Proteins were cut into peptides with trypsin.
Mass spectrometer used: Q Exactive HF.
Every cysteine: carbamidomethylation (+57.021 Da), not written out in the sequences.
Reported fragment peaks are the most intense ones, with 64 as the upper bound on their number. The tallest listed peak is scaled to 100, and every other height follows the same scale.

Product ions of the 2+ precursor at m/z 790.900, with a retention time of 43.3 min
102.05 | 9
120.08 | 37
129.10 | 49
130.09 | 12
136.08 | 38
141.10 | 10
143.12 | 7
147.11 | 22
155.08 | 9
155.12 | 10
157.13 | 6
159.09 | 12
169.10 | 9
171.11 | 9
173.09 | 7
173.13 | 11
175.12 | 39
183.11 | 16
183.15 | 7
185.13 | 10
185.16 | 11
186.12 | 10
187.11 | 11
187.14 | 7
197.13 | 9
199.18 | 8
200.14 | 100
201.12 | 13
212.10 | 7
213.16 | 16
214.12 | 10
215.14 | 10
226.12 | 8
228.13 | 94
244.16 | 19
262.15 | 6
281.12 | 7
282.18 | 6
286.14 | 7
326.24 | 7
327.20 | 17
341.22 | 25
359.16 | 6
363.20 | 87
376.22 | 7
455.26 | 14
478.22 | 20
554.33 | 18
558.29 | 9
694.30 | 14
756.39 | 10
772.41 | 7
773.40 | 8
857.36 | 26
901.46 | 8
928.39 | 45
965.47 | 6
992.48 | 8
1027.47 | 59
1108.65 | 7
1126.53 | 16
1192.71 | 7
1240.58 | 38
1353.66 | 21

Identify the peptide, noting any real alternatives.
- NIINVVAYSEN(+0.98)TSR: 99%

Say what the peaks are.
- 200.14: a(2)
- 228.13: b(2)
- 363.20: y(3)
- 1027.47: y(9)
- 928.39: y(8)
- 175.12: y(1)
- 136.08: imm. Y
- 1240.58: y(11)
- 857.36: y(7)
- 341.22: b(3)
- 1353.66: y(12)
- 478.22: y(4)
- 554.33: b(5)
- 327.20: int INV
- 1126.53: y(10)
- 694.30: y(6)
- 455.26: b(4)
- 214.12: int NV
- 186.12: int NV-CO
- 102.05: imm. E
- 171.11: int VA
- 143.12: int VA-CO
- 262.15: y(2)